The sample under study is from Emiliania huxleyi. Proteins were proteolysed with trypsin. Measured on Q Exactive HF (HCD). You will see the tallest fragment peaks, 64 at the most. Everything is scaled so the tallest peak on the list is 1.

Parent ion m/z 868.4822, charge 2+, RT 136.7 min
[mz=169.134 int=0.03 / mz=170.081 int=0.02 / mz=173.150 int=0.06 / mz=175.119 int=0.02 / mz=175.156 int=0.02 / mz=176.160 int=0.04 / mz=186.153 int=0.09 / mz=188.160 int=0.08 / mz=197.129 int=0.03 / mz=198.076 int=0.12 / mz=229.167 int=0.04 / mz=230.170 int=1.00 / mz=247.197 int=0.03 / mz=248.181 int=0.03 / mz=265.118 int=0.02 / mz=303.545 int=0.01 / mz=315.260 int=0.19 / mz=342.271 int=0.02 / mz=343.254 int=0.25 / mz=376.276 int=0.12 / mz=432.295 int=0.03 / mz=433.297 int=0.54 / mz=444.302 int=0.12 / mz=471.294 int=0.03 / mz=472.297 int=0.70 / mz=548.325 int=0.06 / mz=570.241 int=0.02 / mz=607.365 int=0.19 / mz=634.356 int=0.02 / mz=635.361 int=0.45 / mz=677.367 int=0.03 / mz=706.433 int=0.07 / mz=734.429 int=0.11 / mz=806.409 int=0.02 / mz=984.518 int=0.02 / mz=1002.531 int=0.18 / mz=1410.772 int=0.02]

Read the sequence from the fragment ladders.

Precursor m/z 868.4822 at 2+ works out to 1734.950 Da neutral mass.

y series, read from the C-terminus, beginning at water plus a proton (19.018):
y1 376.276: +357.258 = K(+229.16)
y2 433.297: +57.021 = G
y3 548.325: +115.028 = D
y4 677.367: +129.042 = E
y5 806.409: +129.042 = E
y7 1002.531: +196.122 = maybe P + V; order not shown
Intact peptide (MH+) less the final y ion: 733.43 = unidentified residues

The b series goes from the N-terminus, and its starting value is a proton (1.007):
b1 343.254: +342.247 = L/I with the terminal +229.16
b2 472.297: +129.043 = E
b3 635.361: +163.064 = Y
b4 734.429: +99.068 = V

Together the steps give [TMT6plex]-LEYV[196.122 Da]EEDGK[TMT6plex], with each open stretch written as its mass. L = Leu or Ile.

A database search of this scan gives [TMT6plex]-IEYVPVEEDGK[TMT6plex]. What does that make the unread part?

196.122 = PV (calculated 196.121)
Calculated mass 1734.945 Da; observed 1734.950 Da.

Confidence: 99%
What each peak is: 376.28 -> y1 +K[TMT6plex] | 433.30 -> y2 +G | 548.33 -> y3 +D | 677.37 -> y4 +E | 806.41 -> y5 +E | 1002.53 -> y7 +PV | 343.25 -> b1 +[TMT6plex]-I | 472.30 -> b2 +E | 635.36 -> b3 +Y | 734.43 -> b4 +V | 984.52 -> y7-H2O | 315.26 -> a1 | 444.30 -> a2 | 607.37 -> a3 | 706.43 -> a4 | 169.13 -> int. VP-CO | 197.13 -> int. VP | 570.24 -> int. PVEED | 230.17 -> tag ion